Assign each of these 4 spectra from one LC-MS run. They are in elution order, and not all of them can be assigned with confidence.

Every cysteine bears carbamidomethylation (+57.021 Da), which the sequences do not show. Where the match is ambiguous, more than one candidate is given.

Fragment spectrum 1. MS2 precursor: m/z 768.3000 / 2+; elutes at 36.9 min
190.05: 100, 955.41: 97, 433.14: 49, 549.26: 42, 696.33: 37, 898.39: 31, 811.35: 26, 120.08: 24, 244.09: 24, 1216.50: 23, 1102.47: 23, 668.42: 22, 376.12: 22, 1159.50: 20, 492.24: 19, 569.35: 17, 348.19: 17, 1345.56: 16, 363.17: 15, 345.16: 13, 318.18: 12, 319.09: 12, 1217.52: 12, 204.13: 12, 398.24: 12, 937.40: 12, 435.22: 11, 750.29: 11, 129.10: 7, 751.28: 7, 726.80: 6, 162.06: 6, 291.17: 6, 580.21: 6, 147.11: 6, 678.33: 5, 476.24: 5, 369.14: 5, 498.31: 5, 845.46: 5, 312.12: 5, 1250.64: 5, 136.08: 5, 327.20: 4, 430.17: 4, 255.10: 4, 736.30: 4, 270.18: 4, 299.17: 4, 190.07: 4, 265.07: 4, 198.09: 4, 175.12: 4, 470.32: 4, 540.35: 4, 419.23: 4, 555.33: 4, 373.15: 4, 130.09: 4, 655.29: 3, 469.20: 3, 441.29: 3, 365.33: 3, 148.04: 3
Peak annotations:
- y1, 147.11
- y2, 204.13
- y3, 291.17
- y4, 348.19
- y5, 435.22
- y6, 492.24
- y7, 549.26
- y8, 696.33
- y9, 811.35
- y10, 898.39
- y11, 955.41
- y12, 1102.47
- y13, 1159.50
- y15, 1345.56
- y1-H2O, 129.10
- y1-NH3, 130.09
- y8-H2O, 678.33
- y11-H2O, 937.40
- precursor-CH4SO++, 736.30
- EGG internal, 244.09
- imm F, 120.08
Peptide matches: {"(carb)-M(ox)EGGFGSDFGGSGSGK": "high"}
Chemical formula: C62H90N18O26S
Bonds covered: 14 of 15
Observed mass: 1534.585 Da

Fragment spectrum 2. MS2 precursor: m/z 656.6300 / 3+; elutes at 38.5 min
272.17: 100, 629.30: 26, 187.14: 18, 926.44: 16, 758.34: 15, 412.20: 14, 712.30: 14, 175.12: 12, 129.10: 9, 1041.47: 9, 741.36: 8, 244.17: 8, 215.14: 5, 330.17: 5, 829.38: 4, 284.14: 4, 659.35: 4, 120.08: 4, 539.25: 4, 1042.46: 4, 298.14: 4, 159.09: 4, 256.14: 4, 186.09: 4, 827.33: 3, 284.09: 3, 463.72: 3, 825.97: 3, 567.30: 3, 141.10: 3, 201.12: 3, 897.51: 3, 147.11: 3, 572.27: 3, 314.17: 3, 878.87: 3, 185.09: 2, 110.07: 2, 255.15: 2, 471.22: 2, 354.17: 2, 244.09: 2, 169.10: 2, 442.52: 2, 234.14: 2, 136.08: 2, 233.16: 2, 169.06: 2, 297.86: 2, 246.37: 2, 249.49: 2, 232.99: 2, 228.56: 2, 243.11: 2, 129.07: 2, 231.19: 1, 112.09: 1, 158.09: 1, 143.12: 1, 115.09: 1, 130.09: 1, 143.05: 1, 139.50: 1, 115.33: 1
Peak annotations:
- y1, 175.12
- y2, 272.17
- y5, 572.27
- y6, 629.30
- y7, 758.34
- y8, 829.38
- y9, 926.44
- y9++, 463.72
- y10, 1041.47
- b2, 215.14
- b3, 330.17
- b6, 741.36
- b9, 1042.46
- y1-NH3, 158.09
- y2-NH3, 255.15
- a2, 187.14
- PA-CO internal, 141.10
- PA internal, 169.10
- QG internal, 186.09
- GGQ internal, 243.11
- QD internal, 244.09
- PW-CO internal, 256.14
- PW internal, 284.14
- PAE internal, 298.14
- PWQ internal, 412.20
- imm R-NH3, 112.09
- imm W, 159.09
Peptide matches: {"TLDPWQGQ(deam)DPAEGGQDPR": "moderate", "TLDPWQGQDPAEGGQDPR picked at isotope +1": "very low", "TLDPWQ(deam)GQDPAEGGQDPR": "very low"}
Observed mass: 1966.868 Da

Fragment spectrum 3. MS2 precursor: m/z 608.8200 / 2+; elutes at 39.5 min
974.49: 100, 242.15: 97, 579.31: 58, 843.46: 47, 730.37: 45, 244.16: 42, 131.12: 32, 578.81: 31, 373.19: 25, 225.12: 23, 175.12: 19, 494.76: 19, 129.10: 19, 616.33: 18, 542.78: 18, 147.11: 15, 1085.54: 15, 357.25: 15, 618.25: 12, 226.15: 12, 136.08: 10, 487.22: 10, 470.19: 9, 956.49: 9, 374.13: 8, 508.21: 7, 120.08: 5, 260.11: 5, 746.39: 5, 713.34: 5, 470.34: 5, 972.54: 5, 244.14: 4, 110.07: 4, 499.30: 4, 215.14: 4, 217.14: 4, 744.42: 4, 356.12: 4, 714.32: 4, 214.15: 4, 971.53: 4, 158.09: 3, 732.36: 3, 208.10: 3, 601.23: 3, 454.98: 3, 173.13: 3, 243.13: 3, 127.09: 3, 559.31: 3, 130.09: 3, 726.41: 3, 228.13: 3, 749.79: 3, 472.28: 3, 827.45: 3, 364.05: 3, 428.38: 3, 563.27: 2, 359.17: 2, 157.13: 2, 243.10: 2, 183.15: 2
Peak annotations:
- y1, 147.11
- y2, 244.16
- y3, 357.25
- y4, 472.28
- y5, 559.31
- y6, 616.33
- y7, 730.37
- y8, 843.46
- y9, 974.49
- b2, 242.15
- b3, 373.19
- y1-H2O, 129.10
- y1-NH3, 130.09
- y2-H2O, 226.15
- y7-NH3, 713.34
- y9-H2O, 956.49
- y10-NH3, 1085.54
- y10-H2O++, 542.78
- b2-NH3, 225.12
- a2, 214.15
- IN internal, 228.13
- QM internal, 260.11
- MIN internal, 359.17
- NGSD internal, 374.13
Peptide matches: {"IQMINGSDLPK picked at isotope +1": "high"}
Chemical formula: C52H90N14O17S
Bonds covered: 9 of 10
Observed mass: 1215.625 Da (M+1 peak)

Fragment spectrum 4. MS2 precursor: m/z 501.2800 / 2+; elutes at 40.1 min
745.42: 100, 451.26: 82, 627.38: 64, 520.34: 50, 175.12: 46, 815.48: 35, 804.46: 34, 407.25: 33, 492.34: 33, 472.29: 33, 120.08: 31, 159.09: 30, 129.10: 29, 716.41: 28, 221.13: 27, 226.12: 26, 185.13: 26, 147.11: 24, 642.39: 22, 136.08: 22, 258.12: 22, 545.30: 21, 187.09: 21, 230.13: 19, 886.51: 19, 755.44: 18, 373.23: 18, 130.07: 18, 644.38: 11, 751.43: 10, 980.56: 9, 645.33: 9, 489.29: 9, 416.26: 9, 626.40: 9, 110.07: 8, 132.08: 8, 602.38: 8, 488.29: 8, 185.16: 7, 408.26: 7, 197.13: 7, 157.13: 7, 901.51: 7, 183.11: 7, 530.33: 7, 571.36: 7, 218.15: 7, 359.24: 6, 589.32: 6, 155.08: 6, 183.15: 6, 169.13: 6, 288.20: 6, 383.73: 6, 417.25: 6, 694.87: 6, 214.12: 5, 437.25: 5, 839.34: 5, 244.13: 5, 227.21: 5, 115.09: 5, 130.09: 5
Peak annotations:
- y1, 175.12
- y2, 288.20
- y3, 417.25
- y4, 530.33
- y5, 644.38
- y6, 745.42
- y7, 901.51
- y7++, 451.26
Peptide matches: {"(carb)-GRTNIELR": "very high"}
Chemical formula: C40H72N16O14
Bonds covered: 7 of 7
Observed mass: 1000.545 Da
Another precursor seems to contribute: RLHLPQQPLLQR, charge 3, m/z 500.30; its peaks: b3 407.25, y3 416.26, b4 520.34, y5 626.40

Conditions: The sample originates from Homo sapiens. Proteins were proteolysed with trypsin. The fragmentation method was HCD.